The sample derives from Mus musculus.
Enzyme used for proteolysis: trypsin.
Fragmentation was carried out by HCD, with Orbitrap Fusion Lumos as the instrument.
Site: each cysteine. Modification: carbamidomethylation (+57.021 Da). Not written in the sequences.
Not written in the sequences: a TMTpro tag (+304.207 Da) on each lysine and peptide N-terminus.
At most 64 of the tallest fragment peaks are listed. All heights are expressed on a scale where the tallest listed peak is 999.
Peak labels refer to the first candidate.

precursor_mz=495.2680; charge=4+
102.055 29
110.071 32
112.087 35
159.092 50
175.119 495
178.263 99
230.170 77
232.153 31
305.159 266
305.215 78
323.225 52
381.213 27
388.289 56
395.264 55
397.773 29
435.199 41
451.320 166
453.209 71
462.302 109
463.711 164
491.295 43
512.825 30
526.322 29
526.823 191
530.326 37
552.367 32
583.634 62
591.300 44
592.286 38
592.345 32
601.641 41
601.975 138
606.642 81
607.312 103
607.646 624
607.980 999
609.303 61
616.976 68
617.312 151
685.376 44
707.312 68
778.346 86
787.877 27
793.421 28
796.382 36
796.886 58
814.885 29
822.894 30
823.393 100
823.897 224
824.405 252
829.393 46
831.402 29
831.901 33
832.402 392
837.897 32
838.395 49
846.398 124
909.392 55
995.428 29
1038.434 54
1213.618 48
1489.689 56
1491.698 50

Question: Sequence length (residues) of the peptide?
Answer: 10 residues long.

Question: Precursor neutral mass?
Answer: Computed: 1977.043 Da. Method: (m/z − 1.00728) × 4.

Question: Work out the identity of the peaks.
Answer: 102.055 (Imm-E), 112.087 (Imm-R-NH3), 159.092 (Imm-W), 175.119 (y1), 305.159 (y4(2+)), 305.215 (whole tag), 435.199 (y3-H2O), 453.209 (y3), 462.302 (b2(2+)), 463.711 (y7(2+)), 491.295 (b1), 526.823 (b3(2+)), 591.300 (y4-H2O), 592.286 (y4-NH3), 592.345 (b4(2+)), 685.376 (b6(2+)), 707.312 (y5-NH3), 778.346 (y6-NH3), 909.392 (y7-NH3), 1038.434 (y8-NH3)

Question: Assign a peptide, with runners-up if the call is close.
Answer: WKEMADRYDR (confident)

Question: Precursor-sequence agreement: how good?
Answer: The error is +2.1 ppm, given a calculated m/z of 495.2670.

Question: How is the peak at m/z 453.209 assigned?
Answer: m/z 453.209 = y3; the last 3 residues (YDR), charge 1+.

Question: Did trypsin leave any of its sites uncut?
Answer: missed=2; after K2 and R7.